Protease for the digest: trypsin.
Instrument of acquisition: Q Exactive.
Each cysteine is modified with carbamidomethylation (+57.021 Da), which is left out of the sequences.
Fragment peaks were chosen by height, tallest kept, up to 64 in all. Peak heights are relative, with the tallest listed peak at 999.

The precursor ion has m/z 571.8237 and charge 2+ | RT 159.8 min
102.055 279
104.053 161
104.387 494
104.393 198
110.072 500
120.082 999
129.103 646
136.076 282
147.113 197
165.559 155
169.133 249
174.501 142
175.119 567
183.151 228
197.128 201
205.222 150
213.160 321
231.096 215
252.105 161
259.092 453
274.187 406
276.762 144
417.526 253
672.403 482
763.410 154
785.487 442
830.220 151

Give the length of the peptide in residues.
The peptide is 10 residues long.

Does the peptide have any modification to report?
No, none.

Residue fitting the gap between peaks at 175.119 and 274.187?
Spacing 99.068 -> valine (V), residue mass 99.068.

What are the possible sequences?
1. EEVIGLVEVR	confident

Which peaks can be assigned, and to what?
a1+: 102.055
y1+: 175.119
a2+: 231.096
b2+: 259.092
y2+: 274.187
y6+: 672.403
y7+: 785.487

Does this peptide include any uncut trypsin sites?
No missed cleavages.

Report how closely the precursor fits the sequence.
Calc. m/z 571.8244, error -1.3 ppm.